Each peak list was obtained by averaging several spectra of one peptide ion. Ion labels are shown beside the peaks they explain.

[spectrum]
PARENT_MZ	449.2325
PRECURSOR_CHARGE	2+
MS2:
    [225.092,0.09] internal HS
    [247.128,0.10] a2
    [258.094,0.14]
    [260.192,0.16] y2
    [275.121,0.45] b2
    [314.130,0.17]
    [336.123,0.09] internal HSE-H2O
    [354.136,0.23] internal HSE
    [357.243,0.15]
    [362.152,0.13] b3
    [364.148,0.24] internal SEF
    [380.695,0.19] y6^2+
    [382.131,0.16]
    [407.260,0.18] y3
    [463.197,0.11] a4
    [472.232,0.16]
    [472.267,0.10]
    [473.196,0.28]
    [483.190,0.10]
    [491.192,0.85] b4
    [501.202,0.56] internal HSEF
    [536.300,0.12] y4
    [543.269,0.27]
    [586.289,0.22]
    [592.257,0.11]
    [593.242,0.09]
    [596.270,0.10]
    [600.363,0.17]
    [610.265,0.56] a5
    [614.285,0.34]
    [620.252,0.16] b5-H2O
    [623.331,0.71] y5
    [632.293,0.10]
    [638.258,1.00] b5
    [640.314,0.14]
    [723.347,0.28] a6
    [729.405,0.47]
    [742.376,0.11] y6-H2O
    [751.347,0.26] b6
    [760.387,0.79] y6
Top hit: HHSEFLK, probability 0.99
Elemental formula: C41H60N12O11
Calculated mass: 896.4505 Da
Intensity explained: 69%
Cleavages seen: 6 of 6
Stretches of unproven order: none

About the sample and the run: The sample was taken from Zea mays. Dissociation method: CID.